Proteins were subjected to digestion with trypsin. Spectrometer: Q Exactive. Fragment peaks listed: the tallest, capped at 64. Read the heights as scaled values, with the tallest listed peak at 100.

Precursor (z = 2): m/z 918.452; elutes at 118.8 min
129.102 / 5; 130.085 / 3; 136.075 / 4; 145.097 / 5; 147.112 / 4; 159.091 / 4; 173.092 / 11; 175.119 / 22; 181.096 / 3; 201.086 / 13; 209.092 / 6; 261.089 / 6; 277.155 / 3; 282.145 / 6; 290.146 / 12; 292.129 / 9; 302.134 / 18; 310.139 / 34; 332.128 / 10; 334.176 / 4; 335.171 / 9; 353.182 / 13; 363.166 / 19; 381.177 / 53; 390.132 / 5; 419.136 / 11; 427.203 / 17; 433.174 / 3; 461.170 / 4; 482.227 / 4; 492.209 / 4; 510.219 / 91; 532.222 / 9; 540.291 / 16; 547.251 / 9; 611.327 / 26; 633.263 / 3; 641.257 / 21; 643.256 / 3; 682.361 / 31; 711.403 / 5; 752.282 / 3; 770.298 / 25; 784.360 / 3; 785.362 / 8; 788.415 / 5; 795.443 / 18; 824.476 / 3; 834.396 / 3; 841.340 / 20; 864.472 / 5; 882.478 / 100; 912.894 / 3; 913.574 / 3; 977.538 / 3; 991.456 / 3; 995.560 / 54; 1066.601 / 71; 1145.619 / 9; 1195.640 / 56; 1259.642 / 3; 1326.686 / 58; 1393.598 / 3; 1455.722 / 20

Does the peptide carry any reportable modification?
Yes, the peptide bears cyclisation to pyroglutamate on the N-terminus.

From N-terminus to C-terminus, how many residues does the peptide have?
Residues: 17.

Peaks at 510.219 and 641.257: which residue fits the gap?
The observed gap, 131.038, agrees with the residue mass of methionine (M), 131.040.

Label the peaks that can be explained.
175.119,y1+
290.146,y2+
427.203,y3+
540.291,y4+
611.327,y5+
682.361,y6+
795.443,y7+
882.478,y8+
995.560,y9+
1066.601,y10+
1195.640,y11+
1326.686,y12+
1455.722,y13+
209.092,b2+
310.139,b3+
381.177,b4+
510.219,b5+
641.257,b6+
770.298,b7+
841.340,b8+
864.472,y8-H2O+
292.129,b3-H2O+
363.166,b4-H2O+
492.209,b5-H2O+
181.096,a2+
282.145,a3+
353.182,a4+
482.227,a5+
145.097,internal-TA-CO
173.092,internal-TA
201.086,internal-AE
261.089,internal-EM
302.134,internal-TAE
332.128,internal-AEM
390.132,internal-EME
433.174,internal-TAEM
461.170,internal-AEME

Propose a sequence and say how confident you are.
[Gln->pyro-Glu]-QPTAEMEAISLAALHDR - 99%

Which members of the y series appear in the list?
y1, y2, y3, y4, y5, y6, y7, y8, y9, y10, y11, y12 and y13.

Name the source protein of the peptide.
Phosphoribosylformylglycinamidine synthase (Pfas, D4AB17), residues 132 to 148.

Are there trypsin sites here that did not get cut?
No site was missed.